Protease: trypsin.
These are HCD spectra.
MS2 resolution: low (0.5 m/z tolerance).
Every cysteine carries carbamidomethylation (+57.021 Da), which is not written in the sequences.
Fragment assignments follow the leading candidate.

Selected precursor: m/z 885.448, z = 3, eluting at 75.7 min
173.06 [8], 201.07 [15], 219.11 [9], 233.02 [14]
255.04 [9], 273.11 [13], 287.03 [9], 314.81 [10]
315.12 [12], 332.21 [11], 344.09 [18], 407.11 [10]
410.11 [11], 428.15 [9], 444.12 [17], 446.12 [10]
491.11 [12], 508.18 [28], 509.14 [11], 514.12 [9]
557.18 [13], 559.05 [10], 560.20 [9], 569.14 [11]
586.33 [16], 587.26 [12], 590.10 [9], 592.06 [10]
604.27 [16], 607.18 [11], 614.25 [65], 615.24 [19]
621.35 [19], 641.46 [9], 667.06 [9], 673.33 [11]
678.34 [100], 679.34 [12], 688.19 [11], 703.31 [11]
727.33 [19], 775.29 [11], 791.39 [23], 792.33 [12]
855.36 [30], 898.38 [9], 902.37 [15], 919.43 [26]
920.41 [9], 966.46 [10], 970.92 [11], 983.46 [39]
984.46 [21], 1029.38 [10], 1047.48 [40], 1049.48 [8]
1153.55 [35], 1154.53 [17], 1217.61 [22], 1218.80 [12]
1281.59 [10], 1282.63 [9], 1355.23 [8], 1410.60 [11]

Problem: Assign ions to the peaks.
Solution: 508.18 -> y4, 621.35 -> y5, 678.34 -> y6, 791.39 -> y7, 919.43 -> y8, 1047.48 -> y9, 1217.61 -> y11, 673.33 -> y12^2, 273.11 -> b3, 344.09 -> b4, 491.11 -> b5, 604.27 -> b6, 703.31 -> b7, 902.37 -> y8-NH3, 255.04 -> b3-H2O, 586.33 -> b6-H2O, 1049.48 -> b10-NH3, 509.14 -> y4+i, 679.34 -> y6+i, 792.33 -> y7+i, 920.41 -> y8+i, 1218.80 -> y11+i

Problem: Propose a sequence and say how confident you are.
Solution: {"GSQAFLVSIYNEQGIQQIGLEM[Oxidation]GR": "99%"}

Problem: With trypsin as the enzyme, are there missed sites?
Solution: Count: 0.

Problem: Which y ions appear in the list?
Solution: y4, y5, y6, y7, y8, y9, y11 and y12.

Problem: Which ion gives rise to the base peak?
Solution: Peak m/z 678.34 -> y6: the last 6 residues (GLEMGR), charge 1+.

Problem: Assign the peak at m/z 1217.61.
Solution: What appears at m/z 1217.61 is y11, namely the last 11 residues (GIQQIGLEMGR), charge 1+.